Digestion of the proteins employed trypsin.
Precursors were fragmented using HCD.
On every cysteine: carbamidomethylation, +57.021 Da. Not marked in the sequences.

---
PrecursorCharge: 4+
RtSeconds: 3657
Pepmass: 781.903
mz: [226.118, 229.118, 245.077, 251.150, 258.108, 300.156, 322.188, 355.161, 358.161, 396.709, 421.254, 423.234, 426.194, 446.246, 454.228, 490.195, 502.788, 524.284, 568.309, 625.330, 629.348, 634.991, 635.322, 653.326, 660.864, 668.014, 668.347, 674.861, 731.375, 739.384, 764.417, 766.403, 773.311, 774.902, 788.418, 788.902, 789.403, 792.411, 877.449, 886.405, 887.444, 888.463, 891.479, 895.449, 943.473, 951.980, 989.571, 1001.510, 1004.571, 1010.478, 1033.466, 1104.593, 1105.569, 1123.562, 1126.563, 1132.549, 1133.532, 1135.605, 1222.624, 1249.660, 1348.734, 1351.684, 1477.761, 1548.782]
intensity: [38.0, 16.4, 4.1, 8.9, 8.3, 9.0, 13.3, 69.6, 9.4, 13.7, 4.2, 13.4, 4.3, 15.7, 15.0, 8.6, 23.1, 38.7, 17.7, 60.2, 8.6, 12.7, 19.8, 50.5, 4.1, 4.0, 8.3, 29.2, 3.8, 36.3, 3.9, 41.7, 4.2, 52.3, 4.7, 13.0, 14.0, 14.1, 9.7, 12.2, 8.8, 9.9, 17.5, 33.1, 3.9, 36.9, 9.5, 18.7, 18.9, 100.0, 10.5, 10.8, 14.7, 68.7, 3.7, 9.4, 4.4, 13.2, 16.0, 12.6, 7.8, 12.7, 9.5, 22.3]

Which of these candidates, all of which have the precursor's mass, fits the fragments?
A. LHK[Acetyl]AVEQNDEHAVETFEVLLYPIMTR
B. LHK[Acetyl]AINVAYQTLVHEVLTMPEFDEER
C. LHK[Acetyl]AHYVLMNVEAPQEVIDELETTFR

(C)
b and y ions that find a matching peak: 4 for A, 2 for B and 35 for C.

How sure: 90%
Peak annotations:
1010.478 → y8
355.161 → PQE internal
1123.562 → y9
625.330 → b10++
774.902 → b13++
653.326 → y5
766.403 → y6
524.284 → y4
226.118 → PQ internal
951.980 → b16++
739.384 → b12++
895.449 → y7
674.861 → b11++
502.788 → b8++
1548.782 → b13
635.322 → y5-H2O
1004.571 → b8
1001.510 → b17++
568.309 → b9++
891.479 → b7
229.118 → VE internal
1222.624 → y10
446.246 → b7++
454.228 → PQEV internal
1105.569 → y9-H2O
792.411 → b6
789.403 → y13++ M+1
396.709 → b6++
423.234 → y3
322.188 → y2
1135.605 → b9
788.902 → y13++
634.991 → b16+++
1351.684 → y11
1249.660 → b10
877.449 → y7-H2O
1477.761 → b12
358.161 → IDE internal
300.156 → VEA internal
251.150 → b2
887.444 → b15++
629.348 → b5
258.108 → QE internal
668.347 → b17+++ M+1
1348.734 → b11
421.254 → b3
245.077 → DE internal
668.014 → b17+++
764.417 → a6
943.473 → b16-NH3++
731.375 → y12-H2O++